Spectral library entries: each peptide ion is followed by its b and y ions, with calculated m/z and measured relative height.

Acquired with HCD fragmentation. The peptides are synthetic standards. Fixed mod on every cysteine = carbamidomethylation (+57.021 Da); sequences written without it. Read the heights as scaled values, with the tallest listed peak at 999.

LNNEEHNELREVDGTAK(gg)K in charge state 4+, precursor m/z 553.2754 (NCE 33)
147.113 400 y1
228.134 190 b2
389.251 210 y2
460.288 140 y3
471.220 100 b4
537.613 170 y13^3
561.336 70 y4
615.844 360 y10^2
623.641 120 y15^3
661.656 669 y16^3
680.365 110 y11^2
688.663 250 b17^3
699.670 999 y17^3
733.384 210 y6
737.386 420 y12^2
805.916 310 y13^2
870.437 280 y14^2
934.958 120 y15^2

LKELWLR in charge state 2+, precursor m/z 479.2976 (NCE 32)
175.119 70 y1
242.186 90 b2
288.203 30 y2
371.229 70 b3
422.756 250 y6^2
474.282 120 y3
587.366 270 y4
716.409 999 y5
844.504 110 y6

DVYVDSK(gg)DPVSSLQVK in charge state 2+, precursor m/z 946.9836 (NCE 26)
147.113 100 y1
215.103 160 b2
246.181 180 y2
374.240 110 y3
378.166 999 b3
477.234 220 b4
487.324 100 y4
574.356 150 y5
592.261 160 b5
607.841 50 y10^2
651.357 140 y11^2
661.388 390 y6
679.293 80 b6
708.870 220 y12^2
758.404 490 y13^2
839.936 709 y14^2
857.509 989 y8
873.931 50 b15^2
889.470 70 y15^2
921.431 120 b7
972.536 679 y9
1036.458 410 b8
1214.674 210 y10
1232.579 180 b10
1301.706 420 y11
1319.611 60 b11
1406.643 40 b12
1416.733 729 y12
1515.801 160 y13
1647.786 40 b14

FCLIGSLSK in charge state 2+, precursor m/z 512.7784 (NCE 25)
147.113 20 y1
234.145 40 y2
308.106 549 b2
347.229 20 y3
421.190 210 b3
434.261 30 y4
439.244 130 y8^2
491.282 320 y5
534.274 30 b4
604.366 430 y6
717.451 999 y7
877.481 190 y8

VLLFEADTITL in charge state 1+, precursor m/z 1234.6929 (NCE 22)
326.244 29 b3
473.312 29 b4
602.355 130 b5
633.345 43 y6
673.392 217 b6
762.388 43 y7
788.419 333 b7
889.467 869 b8
909.456 58 y8
1002.551 999 b9
1022.540 29 y9
1103.598 420 b10